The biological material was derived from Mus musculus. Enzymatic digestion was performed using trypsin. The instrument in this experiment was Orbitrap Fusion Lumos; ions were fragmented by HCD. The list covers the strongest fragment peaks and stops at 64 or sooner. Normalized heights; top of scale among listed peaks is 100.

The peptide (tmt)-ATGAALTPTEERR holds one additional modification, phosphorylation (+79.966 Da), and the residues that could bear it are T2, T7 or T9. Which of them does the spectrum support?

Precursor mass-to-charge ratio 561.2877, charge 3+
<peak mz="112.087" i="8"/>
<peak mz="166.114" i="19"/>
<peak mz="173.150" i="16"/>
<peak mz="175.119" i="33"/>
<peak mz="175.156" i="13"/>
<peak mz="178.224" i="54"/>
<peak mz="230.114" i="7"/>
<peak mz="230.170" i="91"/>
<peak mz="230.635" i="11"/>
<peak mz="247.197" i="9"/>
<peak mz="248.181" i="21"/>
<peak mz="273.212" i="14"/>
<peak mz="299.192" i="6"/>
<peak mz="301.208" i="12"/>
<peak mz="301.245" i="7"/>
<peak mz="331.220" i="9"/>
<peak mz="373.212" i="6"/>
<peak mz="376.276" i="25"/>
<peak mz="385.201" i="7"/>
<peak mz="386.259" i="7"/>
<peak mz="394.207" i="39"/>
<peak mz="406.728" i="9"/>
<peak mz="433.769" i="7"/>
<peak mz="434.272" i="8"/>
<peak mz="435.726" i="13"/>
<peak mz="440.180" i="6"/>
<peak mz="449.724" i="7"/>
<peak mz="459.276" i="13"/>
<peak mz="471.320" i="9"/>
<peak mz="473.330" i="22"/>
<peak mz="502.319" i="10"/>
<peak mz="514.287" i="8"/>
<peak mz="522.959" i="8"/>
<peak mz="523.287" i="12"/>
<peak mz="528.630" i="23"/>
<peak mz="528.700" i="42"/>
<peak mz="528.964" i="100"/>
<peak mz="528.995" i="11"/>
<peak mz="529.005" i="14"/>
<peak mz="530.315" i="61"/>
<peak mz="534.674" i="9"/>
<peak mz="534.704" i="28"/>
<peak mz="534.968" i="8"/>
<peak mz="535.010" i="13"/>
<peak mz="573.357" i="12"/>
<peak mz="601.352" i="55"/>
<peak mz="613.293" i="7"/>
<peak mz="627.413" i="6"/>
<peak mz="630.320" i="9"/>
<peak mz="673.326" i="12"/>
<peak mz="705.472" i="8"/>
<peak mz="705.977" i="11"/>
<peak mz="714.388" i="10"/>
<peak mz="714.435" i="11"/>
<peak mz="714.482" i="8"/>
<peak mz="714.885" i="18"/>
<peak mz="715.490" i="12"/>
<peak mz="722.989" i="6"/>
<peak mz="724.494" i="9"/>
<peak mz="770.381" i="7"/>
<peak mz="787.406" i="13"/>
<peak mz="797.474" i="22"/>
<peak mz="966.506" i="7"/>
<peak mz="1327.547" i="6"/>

T7 fits y6++ at 394.207 and y6 at 787.406; the alternative, T9, fails to. T7, not T2, is consistent with b3 at 459.276, b4 at 530.315 and b5 at 601.352. The location is T7: (tmt)-ATGAALT(ph)PTEERR.

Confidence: confident
Interpreted peaks: 112.087 (imm(R-NH3)); 166.114 (y2++); 175.119 (y1); 230.114 (int(TGA)); 230.170 (tag ion); 230.635 (y3++); 273.212 (a1); 301.208 (b1); 331.220 (y2); 385.201 (y6-H2O++); 394.207 (y6++); 435.726 (y7-H3PO4++); 459.276 (b3); 502.319 (a4); 528.630 (precursor-H3PO4+++); 530.315 (b4); 573.357 (a5); 601.352 (b5); 613.293 (int(PTEER)); 673.326 (y5-NH3); 714.435 (b6); 770.381 (y6-NH3); 787.406 (y6); 797.474 (b7-H3PO4)